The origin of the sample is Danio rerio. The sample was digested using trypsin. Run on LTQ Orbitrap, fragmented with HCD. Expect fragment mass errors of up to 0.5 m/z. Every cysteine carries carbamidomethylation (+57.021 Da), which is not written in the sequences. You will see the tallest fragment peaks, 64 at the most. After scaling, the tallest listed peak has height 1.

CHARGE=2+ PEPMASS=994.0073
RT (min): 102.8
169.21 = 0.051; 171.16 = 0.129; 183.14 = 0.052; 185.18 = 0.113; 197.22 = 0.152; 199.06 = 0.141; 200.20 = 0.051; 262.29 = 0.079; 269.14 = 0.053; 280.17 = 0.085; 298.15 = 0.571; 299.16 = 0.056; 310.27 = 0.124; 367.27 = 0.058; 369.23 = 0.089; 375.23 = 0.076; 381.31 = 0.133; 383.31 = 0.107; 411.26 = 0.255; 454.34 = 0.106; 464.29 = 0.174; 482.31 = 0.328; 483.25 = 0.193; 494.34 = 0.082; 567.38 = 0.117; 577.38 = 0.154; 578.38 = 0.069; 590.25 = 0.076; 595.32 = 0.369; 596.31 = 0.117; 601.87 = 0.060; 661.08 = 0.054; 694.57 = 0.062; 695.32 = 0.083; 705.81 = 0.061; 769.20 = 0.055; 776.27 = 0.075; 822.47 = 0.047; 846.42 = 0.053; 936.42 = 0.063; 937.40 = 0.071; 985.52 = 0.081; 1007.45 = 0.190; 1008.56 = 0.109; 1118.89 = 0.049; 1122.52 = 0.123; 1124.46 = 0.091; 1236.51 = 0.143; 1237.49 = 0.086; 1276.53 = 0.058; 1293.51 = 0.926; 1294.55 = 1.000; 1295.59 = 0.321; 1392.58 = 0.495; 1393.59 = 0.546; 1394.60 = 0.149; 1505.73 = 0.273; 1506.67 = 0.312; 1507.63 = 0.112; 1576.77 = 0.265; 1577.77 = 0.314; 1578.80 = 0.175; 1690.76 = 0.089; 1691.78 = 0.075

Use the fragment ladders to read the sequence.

Precursor at m/z 994.0073 and 2+, hence neutral mass 1986.000 Da.

Beginning at water plus a proton (19.018), read the y ions from the C-terminus:
y2 262.29: +243.27 = a gap that could be D + K/Q, or E + N, or G + W, or R + S
y3 375.23: +112.94 = L/I
y5 590.25: +215.02 = a gap that could be K/Q + S, or N + T
y6 776.27: +186.02 = W
y7 936.42: +160.15 = C(+57.02)
y8 1007.45: +71.03 = A
y9 1122.52: +115.07 = D
y10 1236.51: +113.99 = N
y11 1293.51: +57.00 = G
y12 1392.58: +99.07 = V
y13 1505.73: +113.15 = L/I
y14 1576.77: +71.04 = A
Mass difference, last y ion to MH+: 410.24 = a gap of unknown composition

b ladder as read from the N-terminus, with a proton (1.007) as the base:
b2 199.06: +198.05 = a gap that could be P + T, or V + V
b3 298.15: +99.09 = V
b4 411.26: +113.11 = L/I
b5 482.31: +71.05 = A
b6 595.32: +113.01 = L/I
b7 694.57: +99.25 = V

From these steps alone: [198.05]VLALVGNDACW[215.02]L[243.27]. Any L could be I.

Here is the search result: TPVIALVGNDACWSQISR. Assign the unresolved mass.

TP accounts for the 198.05 gap (calc. 198.100).
SQ accounts for the 215.02 gap (calc. 215.091).
SR accounts for the 243.27 gap (calc. 243.133).
Calculated mass 1985.999 Da; observed 1986.000 Da.

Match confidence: 99%
Peak annotations: 262.29 -> y2, 375.23 -> y3, 590.25 -> y5, 776.27 -> y6, 936.42 -> y7, 1007.45 -> y8, 1122.52 -> y9, 1236.51 -> y10, 1293.51 -> y11, 1392.58 -> y12, 1505.73 -> y13, 1576.77 -> y14, 199.06 -> b2, 298.15 -> b3, 411.26 -> b4, 482.31 -> b5, 595.32 -> b6, 694.57 -> b7, 1276.53 -> y11-NH3, 280.17 -> b3-H2O, 464.29 -> b5-H2O, 577.38 -> b6-H2O, 171.16 -> a2, 383.31 -> a4, 454.34 -> a5, 567.38 -> a6, 596.31 -> b6 M+1, 1008.56 -> y8 M+1, 1237.49 -> y10 M+1, 1506.67 -> y13 M+1, 1577.77 -> y14 M+1